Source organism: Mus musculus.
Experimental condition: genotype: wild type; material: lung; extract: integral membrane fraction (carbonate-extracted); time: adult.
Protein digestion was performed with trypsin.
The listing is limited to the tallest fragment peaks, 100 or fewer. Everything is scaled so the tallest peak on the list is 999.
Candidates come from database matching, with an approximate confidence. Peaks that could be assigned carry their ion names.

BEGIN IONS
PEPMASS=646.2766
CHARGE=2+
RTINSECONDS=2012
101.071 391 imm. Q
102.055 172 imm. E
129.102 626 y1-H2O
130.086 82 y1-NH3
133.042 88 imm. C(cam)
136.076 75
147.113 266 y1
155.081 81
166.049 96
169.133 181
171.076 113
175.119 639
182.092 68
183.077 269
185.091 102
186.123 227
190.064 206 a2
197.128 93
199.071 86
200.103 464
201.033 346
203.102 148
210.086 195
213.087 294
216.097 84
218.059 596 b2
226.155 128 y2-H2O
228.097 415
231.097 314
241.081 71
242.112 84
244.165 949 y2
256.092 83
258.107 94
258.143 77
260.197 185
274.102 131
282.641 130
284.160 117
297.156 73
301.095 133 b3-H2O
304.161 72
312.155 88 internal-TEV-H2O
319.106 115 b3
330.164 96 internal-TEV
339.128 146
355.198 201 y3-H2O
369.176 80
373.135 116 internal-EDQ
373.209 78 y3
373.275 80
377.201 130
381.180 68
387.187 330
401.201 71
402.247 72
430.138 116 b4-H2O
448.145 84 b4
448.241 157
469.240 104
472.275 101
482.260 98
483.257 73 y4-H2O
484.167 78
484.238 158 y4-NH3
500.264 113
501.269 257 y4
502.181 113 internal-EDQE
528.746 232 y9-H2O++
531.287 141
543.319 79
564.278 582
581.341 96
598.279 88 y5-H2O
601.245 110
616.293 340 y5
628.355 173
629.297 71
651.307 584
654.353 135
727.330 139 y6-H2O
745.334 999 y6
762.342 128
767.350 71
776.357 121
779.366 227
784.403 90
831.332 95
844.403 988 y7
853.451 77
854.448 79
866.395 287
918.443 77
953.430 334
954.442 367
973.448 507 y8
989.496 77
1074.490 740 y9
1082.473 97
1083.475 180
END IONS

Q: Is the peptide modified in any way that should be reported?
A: Yes. To report: carbamidomethylation on C2.

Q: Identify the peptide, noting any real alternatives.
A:
1. GC(+57.02)TEVEDQEPK, 0.99
Probable co-eluting peptide: AQGKPVSGQESSQSPYER [z=3] - y1 175.119, b2 200.103, y2 304.161, y4 564.278, b6 581.341, y5 651.307, y6 779.366, b9 853.451, y7 866.395, y8 953.430, y9 1082.473